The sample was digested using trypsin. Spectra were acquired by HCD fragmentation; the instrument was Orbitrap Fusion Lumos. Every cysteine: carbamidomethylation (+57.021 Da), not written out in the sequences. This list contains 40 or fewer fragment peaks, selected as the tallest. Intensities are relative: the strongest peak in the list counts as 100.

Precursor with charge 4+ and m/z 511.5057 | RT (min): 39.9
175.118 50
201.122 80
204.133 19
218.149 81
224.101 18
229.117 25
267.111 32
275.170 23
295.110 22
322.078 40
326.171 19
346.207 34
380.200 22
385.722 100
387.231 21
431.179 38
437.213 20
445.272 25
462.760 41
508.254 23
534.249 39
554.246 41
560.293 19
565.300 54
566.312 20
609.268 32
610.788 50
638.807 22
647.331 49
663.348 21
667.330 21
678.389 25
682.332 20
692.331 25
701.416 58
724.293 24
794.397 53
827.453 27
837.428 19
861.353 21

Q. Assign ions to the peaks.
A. y1 = 175.118; b2 = 267.111; y6^2 = 431.179; y8^2 = 554.246; y4 = 609.268; y9^2 = 610.788; y10^2 = 667.330; b7-H2O = 692.331; y5 = 724.293; y6 = 861.353

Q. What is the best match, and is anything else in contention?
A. HEVIGSSLLFVHDHCHR - very strong, 99%

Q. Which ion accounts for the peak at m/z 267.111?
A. The m/z 267.111 peak is b2, meaning the first 2 residues (HE), charge 1+.